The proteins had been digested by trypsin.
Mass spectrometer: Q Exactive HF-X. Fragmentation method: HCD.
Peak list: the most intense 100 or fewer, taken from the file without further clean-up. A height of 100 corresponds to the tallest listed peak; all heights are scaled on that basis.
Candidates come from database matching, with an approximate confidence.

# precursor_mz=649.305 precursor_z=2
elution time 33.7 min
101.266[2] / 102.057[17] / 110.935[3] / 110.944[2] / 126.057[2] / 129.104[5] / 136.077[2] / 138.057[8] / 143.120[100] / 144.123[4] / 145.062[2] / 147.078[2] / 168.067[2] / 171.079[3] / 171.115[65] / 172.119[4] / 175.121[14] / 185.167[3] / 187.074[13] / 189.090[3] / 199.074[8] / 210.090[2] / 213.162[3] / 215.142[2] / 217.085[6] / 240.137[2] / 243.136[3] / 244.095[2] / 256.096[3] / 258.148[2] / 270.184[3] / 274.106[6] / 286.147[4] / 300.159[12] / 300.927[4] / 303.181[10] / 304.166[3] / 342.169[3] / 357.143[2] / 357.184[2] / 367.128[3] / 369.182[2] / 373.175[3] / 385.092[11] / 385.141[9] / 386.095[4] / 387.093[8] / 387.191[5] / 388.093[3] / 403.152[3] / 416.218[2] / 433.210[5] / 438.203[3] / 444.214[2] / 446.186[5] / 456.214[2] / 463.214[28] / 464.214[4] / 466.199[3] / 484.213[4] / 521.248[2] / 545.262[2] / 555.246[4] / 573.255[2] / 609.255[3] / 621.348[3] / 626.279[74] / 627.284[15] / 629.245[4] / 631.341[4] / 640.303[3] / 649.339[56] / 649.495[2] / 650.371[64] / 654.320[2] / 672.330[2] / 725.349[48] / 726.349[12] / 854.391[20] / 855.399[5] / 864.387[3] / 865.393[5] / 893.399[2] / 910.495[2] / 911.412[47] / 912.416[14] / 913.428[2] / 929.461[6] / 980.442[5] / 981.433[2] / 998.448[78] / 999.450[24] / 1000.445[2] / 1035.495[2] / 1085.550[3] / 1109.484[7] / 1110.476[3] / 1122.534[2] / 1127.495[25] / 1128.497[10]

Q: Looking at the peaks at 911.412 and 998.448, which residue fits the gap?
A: Between the peaks lies a gap of 87.036, matching serine (S), for which the residue mass is 87.032.

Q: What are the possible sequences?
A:
#1 GLESGEVYC[+57.0215]QR (prob. 99%)

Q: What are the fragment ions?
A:
mz,ion
102.057,immonium E
136.077,immonium Y
143.120,a2
144.123,a2 iso1
145.062,int SG
171.115,b2
172.119,b2 iso1
175.121,y1
187.074,int GE
189.090,int ES-CO
199.074,int ES-H2O
215.142,int LE-CO
217.085,int ES
243.136,int LE
256.096,int ESG-H2O
274.106,int ESG
300.159,b3
303.181,y2
369.182,b4-H2O
373.175,int SGEV
387.191,b4
403.152,int ESGE
416.218,a5
444.214,b5
446.186,y3-NH3
456.214,y7 2+
463.214,y3
464.214,y3 iso1
545.262,a6
555.246,b6-H2O
573.255,b6
609.255,y4-NH3
626.279,y4
627.284,y4 iso1
640.303,p-H2O 2+
654.320,b7-H2O
672.330,b7
725.349,y5
726.349,y5 iso1
854.391,y6
855.399,y6 iso1
893.399,y7-H2O
911.412,y7
912.416,y7 iso1
980.442,y8-H2O
998.448,y8
999.450,y8 iso1
1000.445,y8 iso2
1109.484,y9-H2O
1127.495,y9
1128.497,y9 iso1

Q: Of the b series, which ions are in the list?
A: b2, b3, b4, b5, b6 and b7.

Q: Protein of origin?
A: Ribosome biogenesis GTPase YqeH (yqeH, A0AAW8RCU2, Carnobacterium divergens), residues 40 to 50; number of other genes with the same peptide: 1.

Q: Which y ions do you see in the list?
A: y1, y2, y3, y4, y5, y6, y7, y8 and y9.

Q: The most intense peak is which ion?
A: The peak at m/z 143.120 is the ion a2, which here means the first 2 residues (GL), charge 1+, minus CO.